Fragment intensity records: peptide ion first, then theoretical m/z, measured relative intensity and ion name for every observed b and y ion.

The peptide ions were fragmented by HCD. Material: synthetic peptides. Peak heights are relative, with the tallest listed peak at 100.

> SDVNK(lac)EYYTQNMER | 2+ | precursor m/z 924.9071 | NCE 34
175.12 / 73 <y1>
203.07 / 26 <b2>
302.13 / 22 <b3>
304.16 / 10 <y2>
416.18 / 23 <b4>
435.20 / 18 <y3>
549.24 / 24 <y4>
616.29 / 29 <b5>
677.30 / 21 <y5>
745.34 / 10 <b6>
778.35 / 67 <y6>
941.41 / 74 <y7>
1104.48 / 100 <y8>
1233.52 / 64 <y9>
1433.64 / 18 <y10>

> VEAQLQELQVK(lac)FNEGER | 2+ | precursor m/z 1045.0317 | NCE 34
175.12 / 37 <y1>
229.12 / 61 <b2>
300.16 / 25 <b3>
304.16 / 5 <y2>
361.18 / 34 <y3>
428.21 / 24 <b4>
490.23 / 13 <y4>
541.30 / 14 <b5>
604.27 / 33 <y5>
669.36 / 5 <b6>
751.34 / 62 <y6>
798.40 / 12 <b7>
893.45 / 2 <b15^2+>
911.48 / 6 <b8>
951.45 / 100 <y7>
1039.54 / 5 <b9>
1050.52 / 74 <y8>
1178.58 / 88 <y9>
1291.66 / 77 <y10>
1420.71 / 85 <y11>
1548.77 / 73 <y12>
1661.85 / 37 <y13>
1789.91 / 4 <y14>
1860.95 / 3 <y15>

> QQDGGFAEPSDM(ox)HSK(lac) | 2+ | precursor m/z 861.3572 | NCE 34
110.07 / 56 <immonium H>
257.12 / 33 <b2>
372.15 / 100 <b3>
590.26 / 23 <y4>
633.26 / 23 <b6>
704.30 / 58 <b7>
792.32 / 26 <y6>
797.33 / 69 <y14^2+>

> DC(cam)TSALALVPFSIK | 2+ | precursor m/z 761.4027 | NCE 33
147.11 / 16 <y1>
260.20 / 4 <y2>
276.06 / 27 <b2>
347.23 / 18 <y3>
377.11 / 5 <b3>
464.14 / 4 <b4>
494.30 / 4 <y4>
535.18 / 4 <b5>
573.35 / 3 <y11^2+>
591.35 / 100 <y5>
648.27 / 4 <b6>
690.42 / 24 <y6>
719.30 / 6 <b7>
803.50 / 22 <y7>
874.54 / 30 <y8>
987.62 / 24 <y9>
1058.66 / 8 <y10>
1145.69 / 11 <y11>
1246.74 / 8 <y12>

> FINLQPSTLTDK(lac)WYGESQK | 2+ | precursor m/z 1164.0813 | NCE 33
261.16 / 41 <b2>
362.20 / 11 <y3>
375.20 / 100 <b3>
488.29 / 10 <b4>
548.27 / 26 <y5>
711.33 / 29 <y6>
897.41 / 23 <y7>
1097.53 / 10 <y8>
1212.55 / 7 <y9>
1313.60 / 8 <y10>
1426.68 / 7 <y11>
1711.82 / 32 <y14>

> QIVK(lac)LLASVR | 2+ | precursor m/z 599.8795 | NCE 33
175.12 / 30 <y1>
242.15 / 23 <b2>
341.22 / 11 <b3>
361.22 / 17 <y3>
429.77 / 5 <y7^2+>
432.26 / 33 <y4>
545.34 / 53 <y5>
658.42 / 67 <y6>
858.54 / 68 <y7>
957.61 / 100 <y8>

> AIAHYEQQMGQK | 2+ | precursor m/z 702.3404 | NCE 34
147.11 / 28 <y1>
185.13 / 31 <b2>
256.17 / 6 <b3>
275.17 / 7 <y2>
332.19 / 32 <y3>
393.22 / 29 <b4>
407.20 / 2 <b7^2+>
463.23 / 23 <y4>
471.23 / 4 <b8^2+>
556.29 / 15 <b5>
574.76 / 60 <y9^2+>
591.29 / 11 <y5>
610.28 / 29 <y10^2+>
666.82 / 8 <y11^2+>
685.33 / 14 <b6>
719.35 / 12 <y6>
813.39 / 11 <b7>
848.39 / 36 <y7>
941.45 / 27 <b8>
1011.46 / 100 <y8>
1072.49 / 8 <b9>
1129.51 / 11 <b10>
1148.52 / 27 <y9>
1219.55 / 22 <y10>
1257.57 / 6 <b11>

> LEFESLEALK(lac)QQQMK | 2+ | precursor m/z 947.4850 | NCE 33
147.11 / 100 <y1>
243.13 / 80 <b2>
278.15 / 24 <y2>
390.20 / 16 <b3>
534.27 / 31 <y4>
606.28 / 17 <b5>
662.33 / 50 <y5>
862.45 / 84 <y6>
975.53 / 31 <y7>
1046.57 / 65 <y8>
1175.61 / 69 <y9>
1375.72 / 27 <y11>
1504.77 / 22 <y12>